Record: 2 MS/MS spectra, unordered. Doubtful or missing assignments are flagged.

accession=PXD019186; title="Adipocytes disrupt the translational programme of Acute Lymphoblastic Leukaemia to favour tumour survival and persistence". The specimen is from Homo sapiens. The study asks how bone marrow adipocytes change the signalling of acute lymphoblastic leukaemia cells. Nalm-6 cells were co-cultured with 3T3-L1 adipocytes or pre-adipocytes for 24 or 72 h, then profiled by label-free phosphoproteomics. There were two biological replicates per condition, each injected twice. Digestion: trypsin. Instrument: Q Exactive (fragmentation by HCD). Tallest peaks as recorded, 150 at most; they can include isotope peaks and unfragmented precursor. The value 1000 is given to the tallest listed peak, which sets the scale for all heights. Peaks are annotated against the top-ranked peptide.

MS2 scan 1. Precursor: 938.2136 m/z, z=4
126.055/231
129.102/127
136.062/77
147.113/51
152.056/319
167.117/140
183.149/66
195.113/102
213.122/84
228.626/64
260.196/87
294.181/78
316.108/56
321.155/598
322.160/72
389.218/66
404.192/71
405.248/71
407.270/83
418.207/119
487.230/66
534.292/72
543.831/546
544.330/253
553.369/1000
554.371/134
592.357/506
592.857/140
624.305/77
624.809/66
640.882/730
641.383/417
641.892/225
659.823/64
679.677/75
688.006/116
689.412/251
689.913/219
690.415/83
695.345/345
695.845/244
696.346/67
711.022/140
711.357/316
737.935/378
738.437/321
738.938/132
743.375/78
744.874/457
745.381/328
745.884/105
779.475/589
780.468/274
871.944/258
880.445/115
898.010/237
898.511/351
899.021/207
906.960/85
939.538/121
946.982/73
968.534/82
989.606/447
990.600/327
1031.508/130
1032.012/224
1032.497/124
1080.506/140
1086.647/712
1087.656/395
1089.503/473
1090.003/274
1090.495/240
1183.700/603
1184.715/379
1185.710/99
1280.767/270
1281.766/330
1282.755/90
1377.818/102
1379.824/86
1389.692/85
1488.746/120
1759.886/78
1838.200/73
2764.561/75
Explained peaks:
147.113 y1 +K
260.196 y2 +L
553.369 y5 +PPV
779.475 y7 +PE
989.606 y9 +PL
1086.647 y10 +P
543.831 y10²⁺
1183.700 y11 +P
592.357 y11²⁺
1280.767 y12 +P
640.882 y12²⁺
1377.818 y13 +P
689.412 y13²⁺
737.935 y14²⁺ +P
946.982 y18²⁺
624.305 b11²⁺
659.823 b12²⁺ +A
1389.692 b13 +A
695.345 b13²⁺
1488.746 b14 +V
744.874 b14²⁺
129.102 y1-H2O
898.010 y18-H3PO4²⁺
1759.886 b17-H3PO4
880.445 b17-H3PO4²⁺
1089.503 b21-H3PO4²⁺
167.117 PP-CO internal
195.113 PP internal
294.181 PPV internal
389.218 KYP internal
405.248 PPPL internal
534.292 PPLPE internal
544.330 y10²⁺ isotope
554.371 y5 isotope
592.857 y11²⁺ isotope
624.809 b11²⁺ isotope
641.383 y12²⁺ isotope
689.913 y13²⁺ isotope
690.415 y13²⁺ 2nd isotope
695.845 b13²⁺ isotope
696.346 b13²⁺ 2nd isotope
738.437 y14²⁺ isotope
738.938 y14²⁺ 2nd isotope
745.381 b14²⁺ isotope
745.884 b14²⁺ 2nd isotope
898.511 y18-H3PO4²⁺ isotope
1087.656 y10 isotope
1090.003 b21-H3PO4²⁺ isotope
1281.766 y12 isotope
Putative IDs:
- KPSKYPLC[Carbamidomethyl]SADAAVSTT[Phospho]PPGS[Phospho]PPPPPPLPEPPVLK (0.70)
- KPSKYPLC[Carbamidomethyl]SADAAVS[Phospho]TTPPGS[Phospho]PPPPPPLPEPPVLK (0.10)
- KPSKYPLC[Carbamidomethyl]SADAAVST[Phospho]TPPGS[Phospho]PPPPPPLPEPPVLK (0.10)
The fragments leave the site open.

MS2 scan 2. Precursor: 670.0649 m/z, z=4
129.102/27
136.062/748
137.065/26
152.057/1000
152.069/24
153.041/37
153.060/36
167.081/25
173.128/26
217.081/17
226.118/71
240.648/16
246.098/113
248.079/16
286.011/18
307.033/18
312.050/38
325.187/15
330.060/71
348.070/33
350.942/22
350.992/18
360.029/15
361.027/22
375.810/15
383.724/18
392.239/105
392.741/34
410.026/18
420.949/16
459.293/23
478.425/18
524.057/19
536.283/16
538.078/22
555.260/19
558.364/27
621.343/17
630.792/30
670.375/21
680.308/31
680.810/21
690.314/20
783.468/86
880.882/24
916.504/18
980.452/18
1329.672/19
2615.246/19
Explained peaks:
459.293 y4
558.364 y5 +V
783.468 y7 +PQ
392.239 y7²⁺
217.081 b2 +TD
680.308 b12²⁺
129.102 y1-H2O
383.724 y7-NH3²⁺
980.452 b9-H3PO4
392.741 y7²⁺ isotope
680.810 b12²⁺ isotope
Putative IDs:
- TDSQSVRHS[Phospho]PIAPSS[Phospho]PSPQVLAQK (0.25)
- TDSQSVRHS[Phospho]PIAPSSPS[Phospho]PQVLAQK (0.20)
- TDS[Phospho]QSVRHSPIAPSS[Phospho]PSPQVLAQK (0.10)
- TDS[Phospho]QSVRHSPIAPSSPS[Phospho]PQVLAQK (0.05)
- another sequence or form (0.40)
The fragments leave the site open.